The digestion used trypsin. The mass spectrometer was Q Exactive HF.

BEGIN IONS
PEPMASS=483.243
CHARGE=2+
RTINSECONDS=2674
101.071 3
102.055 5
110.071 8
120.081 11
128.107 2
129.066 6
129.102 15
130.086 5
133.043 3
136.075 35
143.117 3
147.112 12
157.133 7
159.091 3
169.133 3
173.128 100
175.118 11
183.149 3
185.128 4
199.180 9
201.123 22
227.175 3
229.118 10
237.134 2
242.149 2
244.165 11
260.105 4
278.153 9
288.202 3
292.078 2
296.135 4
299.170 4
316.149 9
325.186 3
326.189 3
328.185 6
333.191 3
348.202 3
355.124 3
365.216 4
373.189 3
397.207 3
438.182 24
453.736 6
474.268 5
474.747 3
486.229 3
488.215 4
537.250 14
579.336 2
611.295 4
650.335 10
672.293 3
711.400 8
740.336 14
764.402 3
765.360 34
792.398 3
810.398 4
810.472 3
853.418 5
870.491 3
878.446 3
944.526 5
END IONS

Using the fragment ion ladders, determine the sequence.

The precursor m/z of 483.243 at charge 2+ translates to a neutral mass of 964.471 Da.

y series (read from the C-terminus; start 19.018, water plus a proton):
y1 147.112: +128.094 = K
y2 278.153: +131.041 = M
y3 438.182: +160.029 = C(+57.02)
y4 537.250: +99.068 = V
y5 650.335: +113.085 = L/I
y6 765.360: +115.025 = D
y7 878.446: +113.086 = L/I
Mass difference, last y ion to MH+: 87.03 = S

Reading from the N-terminal end, the b series starts at a proton (1.007):
b2 201.123: +200.116 = perhaps L/I + S, or T + V (order unknown)
b3 316.149: +115.026 = D

Calculated mass 964.472 Da; matched peptide SLDLVC(cam)MK. Caveat: nothing in these steps tells L from I.

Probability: 99%
Explained peaks:
y(1)-H2O: 129.102
y(1)-NH3: 130.086
Imm-C(cam): 133.043
y(1): 147.112
a(2): 173.128
b(2): 201.123
int LD: 229.118
int VC(cam): 260.105
y(2): 278.153
int C(cam)M: 292.078
b(3): 316.149
int DLV: 328.185
int LVC(cam): 373.189
y(3): 438.182
int DLVC(cam): 488.215
y(4): 537.250
y(5): 650.335
y(6): 765.360
y(7): 878.446